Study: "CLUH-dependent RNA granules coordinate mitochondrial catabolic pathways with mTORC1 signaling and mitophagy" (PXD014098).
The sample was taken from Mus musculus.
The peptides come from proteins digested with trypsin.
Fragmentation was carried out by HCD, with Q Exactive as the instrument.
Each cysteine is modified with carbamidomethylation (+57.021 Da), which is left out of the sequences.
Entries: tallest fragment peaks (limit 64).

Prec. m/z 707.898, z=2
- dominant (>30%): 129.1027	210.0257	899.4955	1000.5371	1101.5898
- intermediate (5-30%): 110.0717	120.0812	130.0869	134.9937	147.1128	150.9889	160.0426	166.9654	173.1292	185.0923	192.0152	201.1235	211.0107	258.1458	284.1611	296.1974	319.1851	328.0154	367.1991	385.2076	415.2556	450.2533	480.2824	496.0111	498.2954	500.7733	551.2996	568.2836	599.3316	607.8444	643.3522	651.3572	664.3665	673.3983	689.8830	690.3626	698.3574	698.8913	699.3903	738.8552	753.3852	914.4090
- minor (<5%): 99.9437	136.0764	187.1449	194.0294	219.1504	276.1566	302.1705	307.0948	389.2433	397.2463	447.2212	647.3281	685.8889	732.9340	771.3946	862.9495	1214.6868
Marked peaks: 147.11 (y1 +K), 276.16 (y2 +E), 389.24 (y3 +I), 673.40 (y5 +QR), 899.50 (y7 +PE), 450.25 (y7²⁺), 1000.54 (y8 +T), 500.77 (y8²⁺), 1101.59 (y9 +T), 551.30 (y9²⁺), 1214.69 (y10 +I), 607.84 (y10²⁺), 651.36 (y11²⁺ +S), 201.12 (b2 +LS), 415.26 (b4 +IT), 129.10 (y1-H2O), 130.09 (y1-NH3), 258.15 (y2-H2O), 599.33 (y10-NH3²⁺), 296.20 (b3-H2O), 397.25 (b4-H2O), 498.30 (b5-H2O), 173.13 (a2), 698.89 (precursor-H2O²⁺), 699.39 (precursor-NH3²⁺), 284.16 (internal SIT-H2O), 302.17 (internal SIT), 753.39 (internal PEQRIE)
Proposed peptide: LSITTPEQRIEK - 0.99
Modified residues: none
Explained intensity: 58%
Cleavages seen: 9 of 11
Protein: Coxsackievirus and adenovirus receptor homolog (Cxadr, P97792)
Residues: 20-31